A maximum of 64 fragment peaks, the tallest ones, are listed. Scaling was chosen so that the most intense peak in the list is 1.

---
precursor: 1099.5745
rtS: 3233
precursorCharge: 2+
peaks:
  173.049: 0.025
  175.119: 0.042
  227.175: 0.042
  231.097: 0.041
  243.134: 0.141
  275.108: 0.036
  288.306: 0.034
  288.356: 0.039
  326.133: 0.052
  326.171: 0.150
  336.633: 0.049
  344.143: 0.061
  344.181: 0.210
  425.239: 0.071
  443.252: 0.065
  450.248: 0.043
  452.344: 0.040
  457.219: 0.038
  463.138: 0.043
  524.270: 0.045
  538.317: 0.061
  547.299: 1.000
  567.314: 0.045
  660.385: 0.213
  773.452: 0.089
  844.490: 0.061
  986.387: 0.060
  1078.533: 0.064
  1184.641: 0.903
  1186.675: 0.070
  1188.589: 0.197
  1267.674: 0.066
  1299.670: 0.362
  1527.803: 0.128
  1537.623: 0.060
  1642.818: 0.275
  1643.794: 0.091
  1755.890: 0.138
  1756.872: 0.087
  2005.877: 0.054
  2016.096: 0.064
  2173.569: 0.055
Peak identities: y5 = 547.299; y11 = 1184.641; y12 = 1299.670; y15 = 1642.818; y6 = 660.385; b3 = 344.181; b3-H2O = 326.171; b2 = 243.134; y16 = 1755.890; y14 = 1527.803; b4-H2O = 425.239; b4 = 443.252; b5-H2O = 538.317; internal LDD = 344.143; y8 = 844.490; y4 = 450.248; y1 = 175.119; internal LL = 227.175; internal ET = 231.097
Best candidate: LETVLDDLDPENALLPAGFR [0.99]
Elemental formula: C98H156N24O33; Calculated mass: 2197.1267 Da; Precursor error: +3.5 ppm; From protein: Tropomodulin-3 (TMOD3, Q9NYL9); Organism: Homo sapiens; Observed mass: 2197.134 Da; Order not fixed by the main ion series: L1-E2, D7-L8, P10-N12, A13-L14, A17-F19

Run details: Sampled organism(s): Homo sapiens. Fragmented using HCD.